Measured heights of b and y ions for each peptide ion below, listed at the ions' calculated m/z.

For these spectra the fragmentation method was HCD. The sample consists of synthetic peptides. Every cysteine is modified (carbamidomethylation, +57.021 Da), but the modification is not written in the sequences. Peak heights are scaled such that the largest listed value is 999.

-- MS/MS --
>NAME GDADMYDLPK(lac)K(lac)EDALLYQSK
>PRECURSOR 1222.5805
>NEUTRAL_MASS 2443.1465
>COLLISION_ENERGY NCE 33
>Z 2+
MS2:
147.113 ... 55 y1+,
173.056 ... 51 b2+,
234.145 ... 236 y2+,
244.093 ... 115 b3+,
359.120 ... 298 b4+,
362.203 ... 163 y3+,
490.160 ... 174 b5+,
525.267 ... 354 y4+,
638.351 ... 249 y5+,
653.224 ... 71 b6+,
751.435 ... 103 y6+,
768.250 ... 100 b7+,
782.417 ... 228 y12++,
822.472 ... 213 y7+,
838.959 ... 42 y13++,
881.335 ... 78 b8+,
937.499 ... 120 y8+,
1066.542 ... 252 y9+,
1266.658 ... 204 y10+,
1466.774 ... 66 y11+,
1563.826 ... 999 y12+,
1676.911 ... 91 y13+,
1791.938 ... 86 y14+

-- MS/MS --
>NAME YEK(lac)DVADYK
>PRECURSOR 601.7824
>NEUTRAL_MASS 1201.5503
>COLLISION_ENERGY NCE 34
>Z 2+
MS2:
147.113 ... 715 y1+,
293.113 ... 204 b2+,
310.176 ... 999 y2+,
425.203 ... 265 y3+,
493.229 ... 125 b3+,
496.240 ... 316 y4+,
595.309 ... 348 y5+,
608.256 ... 88 b4+,
710.336 ... 412 y6+,
893.389 ... 120 b7+,
910.452 ... 643 y7+,
1039.494 ... 265 y8+

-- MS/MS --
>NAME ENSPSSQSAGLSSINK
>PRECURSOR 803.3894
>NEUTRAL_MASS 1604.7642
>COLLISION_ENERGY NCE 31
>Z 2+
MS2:
147.113 ... 482 y1+,
244.093 ... 354 b2+,
261.156 ... 569 y2+,
331.125 ... 164 b3+,
374.240 ... 47 y3+,
428.178 ... 72 b4+,
461.272 ... 353 y4+,
548.304 ... 691 y5+,
602.242 ... 148 b6+,
638.331 ... 999 y13++,
661.388 ... 205 y6+,
718.409 ... 651 y7+,
730.300 ... 16 b7+,
789.446 ... 385 y8+,
876.479 ... 958 y9+,
888.369 ... 27 b9+,
1004.537 ... 282 y10+,
1091.569 ... 191 y11+,
1178.601 ... 325 y12+,
1275.654 ... 404 y13+,
1362.686 ... 49 y14+

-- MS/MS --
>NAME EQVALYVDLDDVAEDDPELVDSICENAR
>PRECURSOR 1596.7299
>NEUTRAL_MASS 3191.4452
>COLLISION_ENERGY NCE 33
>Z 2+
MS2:
175.119 ... 255 y1+,
258.108 ... 343 b2+,
360.199 ... 237 y3+,
428.214 ... 310 b4+,
541.298 ... 260 b5+,
649.272 ... 364 y5+,
704.361 ... 244 b6+,
849.388 ... 673 y7+,
964.415 ... 463 y8+,
1063.484 ... 219 y9+,
1402.663 ... 999 y12+

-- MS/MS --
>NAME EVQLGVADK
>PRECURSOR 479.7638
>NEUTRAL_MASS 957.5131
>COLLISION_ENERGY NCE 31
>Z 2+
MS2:
147.113 ... 571 y1+,
229.118 ... 308 b2+,
262.140 ... 314 y2+,
333.177 ... 584 y3+,
357.177 ... 655 b3+,
365.708 ... 40 y7++,
415.243 ... 16 y8++,
432.245 ... 94 y4+,
470.261 ... 90 b4+,
489.267 ... 999 y5+,
602.351 ... 622 y6+,
730.409 ... 227 y7+,
812.415 ... 46 b8+,
829.478 ... 28 y8+

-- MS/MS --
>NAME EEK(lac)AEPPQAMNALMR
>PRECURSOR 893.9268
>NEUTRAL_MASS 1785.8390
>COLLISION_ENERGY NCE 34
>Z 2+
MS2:
175.119 ... 54 y1+,
259.092 ... 16 b2+,
306.159 ... 14 y2+,
459.209 ... 126 b3+,
490.281 ... 15 y4+,
516.260 ... 80 y9++,
530.246 ... 40 b4+,
564.786 ... 278 y10++,
604.324 ... 63 y5+,
659.288 ... 24 b5+,
735.364 ... 44 y6+,
806.401 ... 80 y7+,
934.460 ... 24 y8+,
1031.512 ... 119 y9+,
1128.565 ... 999 y10+,
1257.608 ... 99 y11+,
1328.645 ... 98 y12+

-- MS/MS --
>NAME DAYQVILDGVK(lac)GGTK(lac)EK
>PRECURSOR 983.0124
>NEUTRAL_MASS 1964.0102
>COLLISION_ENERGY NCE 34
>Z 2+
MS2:
147.113 ... 240 y1+,
187.071 ... 212 b2+,
350.135 ... 468 b3+,
476.271 ... 407 y3+,
478.193 ... 662 b4+,
577.262 ... 776 b5+,
577.319 ... 145 y4+,
634.341 ... 268 y5+,
690.346 ... 124 b6+,
691.362 ... 999 y6+,
891.478 ... 705 y7+,
990.547 ... 205 y8+,
1047.568 ... 736 y9+,
1162.595 ... 790 y10+,
1275.679 ... 878 y11+,
1388.763 ... 530 y12+,
1487.832 ... 243 y13+

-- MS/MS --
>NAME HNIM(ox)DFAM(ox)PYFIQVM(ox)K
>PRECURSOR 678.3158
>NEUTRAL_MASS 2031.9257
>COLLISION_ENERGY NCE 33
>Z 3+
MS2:
147.113 ... 434 y1+,
252.109 ... 202 b2+,
294.148 ... 238 y2+,
314.131 ... 58 b5++,
365.193 ... 81 b3+,
387.666 ... 153 b6++,
393.217 ... 127 y3+,
423.184 ... 110 b7++,
512.229 ... 131 b4+,
521.275 ... 339 y4+,
521.276 ... 339 y8++,
627.255 ... 617 b5+,
634.359 ... 143 y5+,
703.846 ... 99 y11++,
774.324 ... 372 b6+,
781.428 ... 327 y6+,
845.361 ... 999 b7+,
944.491 ... 157 y7+,
992.396 ... 316 b8+,
1041.544 ... 708 y8+

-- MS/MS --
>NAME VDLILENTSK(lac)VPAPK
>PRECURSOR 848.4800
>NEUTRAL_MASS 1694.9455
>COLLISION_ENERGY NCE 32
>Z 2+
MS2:
147.113 ... 99 y1+,
215.103 ... 200 b2+,
244.166 ... 545 y2+,
315.203 ... 62 y3+,
328.187 ... 747 b3+,
412.255 ... 999 y4+,
441.271 ... 187 b4+,
507.285 ... 5 y9++,
511.324 ... 195 y5+,
554.355 ... 62 b5+,
683.397 ... 16 b6+,
711.440 ... 53 y6+,
797.440 ... 12 b7+,
798.472 ... 130 y7+,
898.488 ... 27 b8+,
899.520 ... 120 y8+,
985.520 ... 27 b9+,
1013.563 ... 258 y9+,
1142.605 ... 232 y10+,
1185.636 ... 2 b10+,
1255.689 ... 312 y11+,
1368.773 ... 47 y12+

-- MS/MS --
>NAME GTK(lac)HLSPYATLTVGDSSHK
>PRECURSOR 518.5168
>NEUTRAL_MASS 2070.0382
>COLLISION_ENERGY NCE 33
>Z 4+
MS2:
147.113 ... 118 y1+,
159.076 ... 47 b2+,
284.172 ... 170 y2+,
315.166 ... 34 y9+++,
315.646 ... 60 y6++,
348.687 ... 82 b6++,
359.193 ... 21 b3+,
365.180 ... 97 y7++,
371.204 ... 49 y3+,
397.214 ... 84 b7++,
415.704 ... 35 y8++,
458.236 ... 227 y4+,
459.233 ... 60 y13+++,
472.246 ... 28 y9++,
478.745 ... 96 b8++,
496.251 ... 118 b4+,
500.268 ... 50 b14+++,
514.264 ... 151 b9++,
522.770 ... 22 y10++,
558.288 ... 23 y11++,
564.788 ... 162 b10++,
573.263 ... 126 y5+,
609.336 ... 107 b5+,
621.330 ... 25 b11++,
630.284 ... 999 y6+,
688.346 ... 54 y13++,
696.367 ... 308 b6+,
729.353 ... 445 y7+,
793.420 ... 65 b7+,
830.400 ... 391 y8+,
943.484 ... 56 y9+,
956.484 ... 112 b8+,
1027.521 ... 141 b9+,
1044.532 ... 60 y10+,
1115.569 ... 90 y11+,
1128.568 ... 66 b10+

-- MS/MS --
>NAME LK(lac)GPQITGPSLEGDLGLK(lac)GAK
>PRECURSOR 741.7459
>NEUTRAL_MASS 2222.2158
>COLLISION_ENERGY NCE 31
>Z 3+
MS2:
138.089 ... 13 y3++,
147.113 ... 211 y1+,
218.150 ... 65 y2+,
275.171 ... 61 y3+,
298.674 ... 7 b5++,
314.207 ... 999 b2+,
355.216 ... 58 b6++,
371.229 ... 85 b3+,
379.742 ... 23 y7++,
405.740 ... 4 b7++,
475.287 ... 19 y4+,
526.293 ... 6 b10++,
530.288 ... 77 y10++,
588.372 ... 32 y5+,
596.340 ... 59 b5+,
645.393 ... 117 y6+,
647.356 ... 22 b12++,
675.867 ... 2 b13++,
709.424 ... 48 b6+,
733.380 ... 60 b14++,
758.477 ... 55 y7+,
810.472 ... 53 b7+,
867.493 ... 31 b8+,
873.504 ... 14 y8+,
874.975 ... 31 b17++,
927.004 ... 187 y18++,
930.525 ... 215 y9+,
964.546 ... 6 b9+,
975.033 ... 86 b18++,
1059.568 ... 83 y10+,
1164.662 ... 5 b11+,
1172.652 ... 38 y11+,
1356.737 ... 6 y13+,
1413.758 ... 4 y14+,
1465.753 ... 4 b14+,
1635.859 ... 9 b16+,
1748.943 ... 2 b17+

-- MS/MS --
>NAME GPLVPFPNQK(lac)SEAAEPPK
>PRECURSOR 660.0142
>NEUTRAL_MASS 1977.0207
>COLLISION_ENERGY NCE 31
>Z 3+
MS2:
147.113 ... 212 y1+,
155.081 ... 999 b2+,
171.113 ... 242 y3++,
244.166 ... 693 y2+,
268.166 ... 409 b3+,
341.218 ... 114 y3+,
367.234 ... 69 b4+,
470.261 ... 214 y4+,
541.298 ... 107 y5+,
611.355 ... 6 b6+,
612.335 ... 7 y6+,
741.378 ... 110 y7+,
822.451 ... 8 b8+,
912.481 ... 120 y16++,
950.509 ... 6 b9+

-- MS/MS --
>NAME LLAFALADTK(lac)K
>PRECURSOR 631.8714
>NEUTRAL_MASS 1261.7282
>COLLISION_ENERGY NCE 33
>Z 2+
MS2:
147.113 ... 131 y1+,
227.175 ... 999 b2+,
298.213 ... 367 b3+,
347.229 ... 255 y2+,
445.281 ... 43 b4+,
448.277 ... 350 y3+,
516.318 ... 51 b5+,
563.304 ... 303 y4+,
634.341 ... 573 y5+,
747.425 ... 531 y6+,
818.462 ... 622 y7+,
965.530 ... 465 y8+,
1036.567 ... 773 y9+,
1149.651 ... 148 y10+